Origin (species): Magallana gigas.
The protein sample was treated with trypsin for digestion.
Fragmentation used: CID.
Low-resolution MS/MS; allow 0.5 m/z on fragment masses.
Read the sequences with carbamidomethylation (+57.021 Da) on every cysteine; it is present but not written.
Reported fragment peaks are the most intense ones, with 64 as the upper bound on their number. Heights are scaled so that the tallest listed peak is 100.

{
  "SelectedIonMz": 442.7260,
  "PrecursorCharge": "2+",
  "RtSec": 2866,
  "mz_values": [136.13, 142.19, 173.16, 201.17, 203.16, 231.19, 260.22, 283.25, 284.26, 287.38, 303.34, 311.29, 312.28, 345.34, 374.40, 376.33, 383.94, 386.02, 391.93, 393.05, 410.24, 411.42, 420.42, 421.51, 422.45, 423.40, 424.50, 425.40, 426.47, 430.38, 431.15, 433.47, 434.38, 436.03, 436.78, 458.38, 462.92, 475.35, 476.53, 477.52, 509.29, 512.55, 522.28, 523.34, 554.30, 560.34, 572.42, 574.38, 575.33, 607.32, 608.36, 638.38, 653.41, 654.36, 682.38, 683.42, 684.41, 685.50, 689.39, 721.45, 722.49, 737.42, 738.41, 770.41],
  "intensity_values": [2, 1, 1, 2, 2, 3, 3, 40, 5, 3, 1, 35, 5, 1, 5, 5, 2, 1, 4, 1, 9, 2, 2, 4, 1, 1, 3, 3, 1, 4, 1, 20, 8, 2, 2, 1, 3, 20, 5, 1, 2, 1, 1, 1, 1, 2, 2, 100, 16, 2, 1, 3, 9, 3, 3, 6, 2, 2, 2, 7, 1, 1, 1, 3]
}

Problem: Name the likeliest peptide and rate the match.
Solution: YFVVNDK
Match probability: 0.85

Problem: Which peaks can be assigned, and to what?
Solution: y5 = 574.38; a2 = 283.25; b2 = 311.29; prec-H2O++ = 433.47; y4 = 475.35; y5 M+1 = 575.33; b3 = 410.24; y4 M+1 = 476.53; y3 = 376.33; b3 M+1 = 411.42

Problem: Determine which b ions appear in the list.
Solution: b2 and b3.

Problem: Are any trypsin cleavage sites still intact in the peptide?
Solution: Zero missed sites.